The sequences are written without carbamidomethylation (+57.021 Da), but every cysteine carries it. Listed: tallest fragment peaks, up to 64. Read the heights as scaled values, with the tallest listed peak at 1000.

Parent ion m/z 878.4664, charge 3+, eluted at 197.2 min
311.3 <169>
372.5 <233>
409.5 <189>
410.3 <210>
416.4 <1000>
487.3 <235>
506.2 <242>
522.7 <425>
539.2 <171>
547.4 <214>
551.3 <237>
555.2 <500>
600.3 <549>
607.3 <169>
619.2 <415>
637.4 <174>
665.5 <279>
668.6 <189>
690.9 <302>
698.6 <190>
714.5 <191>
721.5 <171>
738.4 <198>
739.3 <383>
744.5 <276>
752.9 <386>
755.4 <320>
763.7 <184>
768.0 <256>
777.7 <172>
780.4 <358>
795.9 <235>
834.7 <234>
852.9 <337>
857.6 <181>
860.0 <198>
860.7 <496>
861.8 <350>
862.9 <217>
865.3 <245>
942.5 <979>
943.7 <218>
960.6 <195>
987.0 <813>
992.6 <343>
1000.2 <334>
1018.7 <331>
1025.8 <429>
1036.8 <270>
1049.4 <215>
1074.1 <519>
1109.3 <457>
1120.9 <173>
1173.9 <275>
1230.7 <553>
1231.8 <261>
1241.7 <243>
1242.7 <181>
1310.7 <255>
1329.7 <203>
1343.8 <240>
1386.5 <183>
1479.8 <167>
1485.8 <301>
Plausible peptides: {"YCVQLSQIQGLIGSVEEQ(+0.98)LAQLR": 0.65}
Observed mass: 2632.377 Da
Matched peaks:
- y3, 416.4
- y17 2+, 942.5
- y11, 1230.7
- y5, 600.3
- b19 2+, 1074.1
- b8, 992.6
- b21 2+, 1173.9
- y11 13C, 1231.8
- y12, 1343.8
- b4, 551.3
- y4, 487.3

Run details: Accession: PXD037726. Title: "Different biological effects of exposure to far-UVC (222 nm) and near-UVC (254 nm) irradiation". The sample was taken from Homo sapiens. Digested with trypsin. These are CID spectra acquired on LTQ Orbitrap Velos. Fragments were measured at unit resolution, so match them within 0.5 m/z.